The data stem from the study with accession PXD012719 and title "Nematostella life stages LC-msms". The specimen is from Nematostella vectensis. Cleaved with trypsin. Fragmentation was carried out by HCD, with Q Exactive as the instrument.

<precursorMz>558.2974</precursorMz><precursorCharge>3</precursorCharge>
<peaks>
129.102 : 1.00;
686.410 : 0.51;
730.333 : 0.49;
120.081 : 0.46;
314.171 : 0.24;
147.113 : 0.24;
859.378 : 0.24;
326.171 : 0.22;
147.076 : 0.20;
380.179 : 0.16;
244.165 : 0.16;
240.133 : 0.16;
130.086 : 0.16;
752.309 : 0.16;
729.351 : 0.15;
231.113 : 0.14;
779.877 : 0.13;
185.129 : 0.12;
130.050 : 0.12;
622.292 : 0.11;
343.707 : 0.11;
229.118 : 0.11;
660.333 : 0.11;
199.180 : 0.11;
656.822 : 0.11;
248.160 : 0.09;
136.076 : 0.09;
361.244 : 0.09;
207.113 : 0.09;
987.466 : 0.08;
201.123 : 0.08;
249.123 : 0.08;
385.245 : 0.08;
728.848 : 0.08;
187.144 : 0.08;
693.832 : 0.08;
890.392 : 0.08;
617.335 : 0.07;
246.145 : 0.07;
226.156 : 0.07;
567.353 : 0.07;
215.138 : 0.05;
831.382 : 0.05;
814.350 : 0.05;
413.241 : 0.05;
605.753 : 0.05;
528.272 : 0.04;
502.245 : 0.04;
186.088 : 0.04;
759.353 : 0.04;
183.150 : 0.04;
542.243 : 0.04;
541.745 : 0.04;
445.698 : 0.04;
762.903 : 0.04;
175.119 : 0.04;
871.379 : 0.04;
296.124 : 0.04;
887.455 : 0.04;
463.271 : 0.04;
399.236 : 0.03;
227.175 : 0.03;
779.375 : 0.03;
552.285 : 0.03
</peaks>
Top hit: RLEESDEKPIDITK
ID confidence: 99%
Modifications: none
Explained intensity: 45%
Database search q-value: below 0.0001
Observed mass: 1671.870 Da
Order not fixed by the main ion series: R1-E3, S5-D6, P9-D11
Fragment annotation: 129.102 [y1-H2O], 130.086 [y1-NH3], 147.113 [y1], 248.160 [y2], 326.171 [int(PID)], 343.707 [y6^2], 361.244 [y3], 399.236 [b3], 463.271 [y8-H2O^2], 528.272 [b4], 656.822 [b11^2], 686.410 [y6], 693.832 [y12-NH3^2], 730.333 [b6], 831.382 [a7], 859.378 [b7], 987.466 [b8]